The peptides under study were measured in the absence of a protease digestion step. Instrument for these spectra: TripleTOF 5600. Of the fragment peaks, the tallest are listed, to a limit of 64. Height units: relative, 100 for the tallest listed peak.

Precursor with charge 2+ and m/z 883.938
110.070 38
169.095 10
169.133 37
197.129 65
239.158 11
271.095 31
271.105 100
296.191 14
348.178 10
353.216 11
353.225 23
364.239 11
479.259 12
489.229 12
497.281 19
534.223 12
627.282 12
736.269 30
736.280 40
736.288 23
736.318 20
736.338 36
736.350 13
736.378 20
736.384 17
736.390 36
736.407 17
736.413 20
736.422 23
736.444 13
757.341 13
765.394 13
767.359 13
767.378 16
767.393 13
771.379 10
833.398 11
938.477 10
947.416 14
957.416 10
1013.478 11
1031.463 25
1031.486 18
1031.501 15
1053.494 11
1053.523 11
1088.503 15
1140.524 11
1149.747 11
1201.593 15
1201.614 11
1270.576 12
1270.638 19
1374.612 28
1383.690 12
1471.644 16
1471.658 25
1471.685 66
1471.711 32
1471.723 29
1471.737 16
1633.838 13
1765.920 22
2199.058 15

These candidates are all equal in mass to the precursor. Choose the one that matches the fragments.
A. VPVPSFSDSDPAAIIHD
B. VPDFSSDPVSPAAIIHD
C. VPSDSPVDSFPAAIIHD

Choice A (VPVPSFSDSDPAAIIHD). In terms of matched b and y ions, the counts are 14 for A, 8 for B and 8 for C.

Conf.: confident, 99%
Annotated peaks: 110.070 = imm. H; 169.133 = a2; 197.129 = b2; 271.105 = y2; 296.191 = b3; 479.259 = y4-H2O; 497.281 = y4; 534.223 = internal PSFSD; 736.338 = y14^2; 736.407 = y7; 1031.463 = b10; 1053.494 = y10; 1140.524 = y11; 1270.576 = b13; 1374.612 = y13; 1383.690 = b14; 1471.658 = y14; 1633.838 = b16